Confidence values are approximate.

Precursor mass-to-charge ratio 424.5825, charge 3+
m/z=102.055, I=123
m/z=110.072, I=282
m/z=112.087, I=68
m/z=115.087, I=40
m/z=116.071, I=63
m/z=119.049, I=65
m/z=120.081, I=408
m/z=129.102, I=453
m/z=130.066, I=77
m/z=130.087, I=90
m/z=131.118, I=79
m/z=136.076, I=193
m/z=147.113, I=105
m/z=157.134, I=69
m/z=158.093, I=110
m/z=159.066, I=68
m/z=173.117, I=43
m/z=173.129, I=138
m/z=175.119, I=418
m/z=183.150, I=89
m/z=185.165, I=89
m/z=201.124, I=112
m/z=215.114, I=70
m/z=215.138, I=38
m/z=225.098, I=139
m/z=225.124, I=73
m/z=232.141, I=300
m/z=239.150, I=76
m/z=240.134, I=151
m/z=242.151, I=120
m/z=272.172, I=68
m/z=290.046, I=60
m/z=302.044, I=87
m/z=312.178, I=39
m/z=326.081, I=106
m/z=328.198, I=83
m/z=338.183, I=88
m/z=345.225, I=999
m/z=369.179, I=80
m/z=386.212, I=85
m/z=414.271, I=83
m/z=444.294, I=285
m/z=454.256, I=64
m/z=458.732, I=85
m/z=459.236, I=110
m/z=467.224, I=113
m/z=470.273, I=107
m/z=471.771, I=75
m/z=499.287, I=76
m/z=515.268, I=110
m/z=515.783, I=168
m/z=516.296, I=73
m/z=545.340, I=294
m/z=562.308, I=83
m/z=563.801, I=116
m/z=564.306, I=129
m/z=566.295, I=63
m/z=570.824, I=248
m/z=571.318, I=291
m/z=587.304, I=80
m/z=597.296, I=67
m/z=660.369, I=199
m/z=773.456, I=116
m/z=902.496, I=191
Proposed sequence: IQKELDTVIGR
Estimated probability: 99%
PTMs: none | Molecular formula: C55H98N16O18 | Precursor error: +0.9 ppm | Protein: Cytochrome P450 1A2 (CYP1A2, P05177) | Position in protein: 343-353 | Species: Homo sapiens | Observed mass: 1270.726 Da
Labelled peaks:
m/z=102.055, I=123 = imm E
m/z=110.072, I=282 = unassigned
m/z=112.087, I=68 = imm R-NH3
m/z=115.087, I=40 = unassigned
m/z=116.071, I=63 = unassigned
m/z=119.049, I=65 = unassigned
m/z=120.081, I=408 = unassigned
m/z=129.102, I=453 = unassigned
m/z=130.066, I=77 = unassigned
m/z=130.087, I=90 = unassigned
m/z=131.118, I=79 = unassigned
m/z=136.076, I=193 = unassigned
m/z=147.113, I=105 = unassigned
m/z=157.134, I=69 = unassigned
m/z=158.093, I=110 = y1-NH3
m/z=159.066, I=68 = unassigned
m/z=173.117, I=43 = y3^2
m/z=173.129, I=138 = TV-CO internal
m/z=175.119, I=418 = y1
m/z=183.150, I=89 = unassigned
m/z=185.165, I=89 = unassigned
m/z=201.124, I=112 = TV internal
m/z=215.114, I=70 = y2-NH3
m/z=215.138, I=38 = unassigned
m/z=225.098, I=139 = unassigned
m/z=225.124, I=73 = b2-NH3
m/z=232.141, I=300 = y2
m/z=239.150, I=76 = unassigned
m/z=240.134, I=151 = unassigned
m/z=242.151, I=120 = b2
m/z=272.172, I=68 = unassigned
m/z=290.046, I=60 = unassigned
m/z=302.044, I=87 = unassigned
m/z=312.178, I=39 = unassigned
m/z=326.081, I=106 = unassigned
m/z=328.198, I=83 = y3-NH3
m/z=338.183, I=88 = unassigned
m/z=345.225, I=999 = y3
m/z=369.179, I=80 = unassigned
m/z=386.212, I=85 = unassigned
m/z=414.271, I=83 = unassigned
m/z=444.294, I=285 = y4
m/z=454.256, I=64 = unassigned
m/z=458.732, I=85 = unassigned
m/z=459.236, I=110 = unassigned
m/z=467.224, I=113 = unassigned
m/z=470.273, I=107 = unassigned
m/z=471.771, I=75 = unassigned
m/z=499.287, I=76 = b4
m/z=515.268, I=110 = unassigned
m/z=515.783, I=168 = unassigned
m/z=516.296, I=73 = unassigned
m/z=545.340, I=294 = y5
m/z=562.308, I=83 = unassigned
m/z=563.801, I=116 = unassigned
m/z=564.306, I=129 = unassigned
m/z=566.295, I=63 = unassigned
m/z=570.824, I=248 = y10-H2O^2
m/z=571.318, I=291 = y10-NH3^2
m/z=587.304, I=80 = unassigned
m/z=597.296, I=67 = unassigned
m/z=660.369, I=199 = y6
m/z=773.456, I=116 = y7
m/z=902.496, I=191 = y8

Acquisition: Sampled organism(s): Homo sapiens. The sample: method: Q Exactive, LC-MS/MS. Proteins were digested with trypsin. Fragmentation technique: HCD.